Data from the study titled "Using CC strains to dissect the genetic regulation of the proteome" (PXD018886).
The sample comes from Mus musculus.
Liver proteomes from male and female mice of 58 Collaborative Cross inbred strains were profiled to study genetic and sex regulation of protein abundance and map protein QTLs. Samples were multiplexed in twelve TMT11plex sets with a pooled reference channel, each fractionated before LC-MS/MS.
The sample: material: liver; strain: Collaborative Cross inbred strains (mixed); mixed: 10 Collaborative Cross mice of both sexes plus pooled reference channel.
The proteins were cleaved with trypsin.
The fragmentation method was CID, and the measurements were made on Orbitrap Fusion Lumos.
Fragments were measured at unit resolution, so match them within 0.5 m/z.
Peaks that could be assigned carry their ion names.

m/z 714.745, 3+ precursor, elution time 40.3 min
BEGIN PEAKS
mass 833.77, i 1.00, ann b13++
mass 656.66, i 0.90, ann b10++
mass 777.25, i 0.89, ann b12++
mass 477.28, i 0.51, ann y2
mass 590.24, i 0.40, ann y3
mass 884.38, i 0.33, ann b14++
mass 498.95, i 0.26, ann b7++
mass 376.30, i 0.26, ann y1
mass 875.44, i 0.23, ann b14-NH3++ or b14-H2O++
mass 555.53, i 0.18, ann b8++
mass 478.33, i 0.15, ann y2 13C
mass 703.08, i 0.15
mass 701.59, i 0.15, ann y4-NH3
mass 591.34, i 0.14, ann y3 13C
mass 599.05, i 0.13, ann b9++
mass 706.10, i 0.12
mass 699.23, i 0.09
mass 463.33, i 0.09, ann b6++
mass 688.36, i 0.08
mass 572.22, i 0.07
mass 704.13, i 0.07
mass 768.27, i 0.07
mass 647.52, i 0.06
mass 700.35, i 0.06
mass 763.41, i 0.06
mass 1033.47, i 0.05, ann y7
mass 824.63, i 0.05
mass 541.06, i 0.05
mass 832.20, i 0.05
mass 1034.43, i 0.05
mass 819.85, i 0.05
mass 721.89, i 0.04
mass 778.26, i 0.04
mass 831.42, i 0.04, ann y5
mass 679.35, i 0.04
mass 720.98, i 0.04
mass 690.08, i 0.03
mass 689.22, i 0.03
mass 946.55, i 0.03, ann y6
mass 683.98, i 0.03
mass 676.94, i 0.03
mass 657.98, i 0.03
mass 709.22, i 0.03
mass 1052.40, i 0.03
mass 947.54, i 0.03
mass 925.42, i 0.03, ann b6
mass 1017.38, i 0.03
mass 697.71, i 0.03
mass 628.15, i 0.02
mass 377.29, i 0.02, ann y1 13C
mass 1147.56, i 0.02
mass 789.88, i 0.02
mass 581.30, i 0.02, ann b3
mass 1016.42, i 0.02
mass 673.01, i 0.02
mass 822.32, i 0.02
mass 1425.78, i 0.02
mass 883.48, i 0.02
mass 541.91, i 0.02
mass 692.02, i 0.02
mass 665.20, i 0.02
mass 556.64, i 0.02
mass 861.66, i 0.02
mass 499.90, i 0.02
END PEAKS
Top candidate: [+229.1629]-LTHSEQALSDLQLTK[+229.1629] (confident)
Modified residues: a TMT 6/10/11-plex tag on the N-terminus and a TMT 6/10/11-plex tag on K15
Theoretical neutral mass: 2141.2098 Da
Matched intensity: 76%
Cleavages seen: 9 of 14
Protein match: Thyroid hormone receptor interactor 11 (Trip11, B2RY51)
Protein positions: 564-578
Neutral mass: 2141.213 Da
Order not fixed by the main ion series: L1-H3, S4-Q6, L11-Q12